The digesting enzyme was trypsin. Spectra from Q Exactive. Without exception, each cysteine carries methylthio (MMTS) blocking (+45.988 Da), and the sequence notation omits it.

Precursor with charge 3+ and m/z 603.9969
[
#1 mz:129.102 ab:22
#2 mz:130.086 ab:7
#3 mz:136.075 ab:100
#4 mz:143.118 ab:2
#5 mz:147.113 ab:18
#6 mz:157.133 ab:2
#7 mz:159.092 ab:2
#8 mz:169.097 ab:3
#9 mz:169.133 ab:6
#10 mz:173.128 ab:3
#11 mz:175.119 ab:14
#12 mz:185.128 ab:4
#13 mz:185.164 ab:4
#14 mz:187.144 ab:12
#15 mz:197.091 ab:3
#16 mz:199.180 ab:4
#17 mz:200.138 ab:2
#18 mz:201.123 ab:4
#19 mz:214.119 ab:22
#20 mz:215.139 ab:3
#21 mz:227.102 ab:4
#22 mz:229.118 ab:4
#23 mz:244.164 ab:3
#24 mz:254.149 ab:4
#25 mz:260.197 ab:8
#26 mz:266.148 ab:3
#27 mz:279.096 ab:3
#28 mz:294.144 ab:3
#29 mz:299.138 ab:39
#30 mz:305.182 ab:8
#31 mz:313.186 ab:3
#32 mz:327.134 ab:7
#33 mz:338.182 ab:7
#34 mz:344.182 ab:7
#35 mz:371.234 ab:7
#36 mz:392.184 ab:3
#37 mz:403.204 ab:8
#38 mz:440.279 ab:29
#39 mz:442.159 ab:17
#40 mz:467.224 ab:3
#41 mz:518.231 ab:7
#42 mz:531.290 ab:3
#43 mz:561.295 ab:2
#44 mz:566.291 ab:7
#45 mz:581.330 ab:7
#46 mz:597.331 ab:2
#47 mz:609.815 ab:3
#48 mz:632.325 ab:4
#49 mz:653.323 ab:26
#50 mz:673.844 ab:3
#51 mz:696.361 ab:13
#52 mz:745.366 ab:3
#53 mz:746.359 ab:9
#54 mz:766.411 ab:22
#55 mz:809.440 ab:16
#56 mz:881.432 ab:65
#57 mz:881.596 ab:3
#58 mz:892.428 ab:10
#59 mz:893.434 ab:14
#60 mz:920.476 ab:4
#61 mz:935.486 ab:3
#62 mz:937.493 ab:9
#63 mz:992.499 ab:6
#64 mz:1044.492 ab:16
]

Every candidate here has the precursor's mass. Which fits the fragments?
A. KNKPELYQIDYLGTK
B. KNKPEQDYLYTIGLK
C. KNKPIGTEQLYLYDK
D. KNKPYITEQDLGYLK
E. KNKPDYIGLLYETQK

(A)
Matched b and y ions per candidate: 8 for A, 4 for B, 2 for C, 3 for D and 2 for E.

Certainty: 0.99
Annotated peaks: 147.113 = y1, 305.182 = y3, 581.330 = y5, 696.361 = y6, 809.440 = y7, 937.493 = y8, 561.295 = y14^3, 371.234 = b3, 597.331 = b5, 129.102 = y1-H2O, 130.086 = y1-NH3, 201.123 = y4-NH3^2, 920.476 = y8-NH3, 392.184 = internal-IDY, 136.075 = imm. Y